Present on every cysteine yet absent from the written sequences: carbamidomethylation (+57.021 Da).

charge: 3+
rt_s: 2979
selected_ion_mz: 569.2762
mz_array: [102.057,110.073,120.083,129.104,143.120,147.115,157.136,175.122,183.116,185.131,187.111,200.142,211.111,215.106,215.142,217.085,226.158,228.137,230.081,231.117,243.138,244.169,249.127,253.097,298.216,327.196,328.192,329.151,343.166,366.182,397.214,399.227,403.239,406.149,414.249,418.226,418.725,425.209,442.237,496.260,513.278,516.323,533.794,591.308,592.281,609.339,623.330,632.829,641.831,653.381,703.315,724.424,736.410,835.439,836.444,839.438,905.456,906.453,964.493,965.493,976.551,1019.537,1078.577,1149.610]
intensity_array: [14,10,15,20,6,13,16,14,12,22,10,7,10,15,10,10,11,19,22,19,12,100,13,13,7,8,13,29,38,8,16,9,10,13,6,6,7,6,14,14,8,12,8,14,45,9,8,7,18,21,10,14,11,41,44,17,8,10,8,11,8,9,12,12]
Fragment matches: y1+ +R (175.122) | y3+ +ID (403.239) | y4+ +I (516.323) | y5+ +H (653.381) | y5++ (327.196) | y6+ +A (724.424) | y9++ +DNL (533.794) | y10++ +D (591.308) | y11++ +T (641.831) | y11-H2O++ (632.829) | b3-H2O+ (406.149) | a1+ (102.057) | a2+ (249.127) | H immonium (110.073) | F immonium (120.083)
Sequences that fit: {"EFM[Oxidation]TDDNLAHIIDR": "99%"}
Backbone bonds with an ion: 8 of 13; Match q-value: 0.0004; Organism: Brochothrix thermosphacta; Residues the ladder does not order: E1-M3, D6-L8, I12-D13

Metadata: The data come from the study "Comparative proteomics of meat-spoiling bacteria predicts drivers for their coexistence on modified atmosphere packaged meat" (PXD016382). Experimental condition: material: bacterial cells; medium: meat simulation medium; time: exponential growth phase. The protease here was trypsin. Acquisition: HCD on Q Exactive HF-X.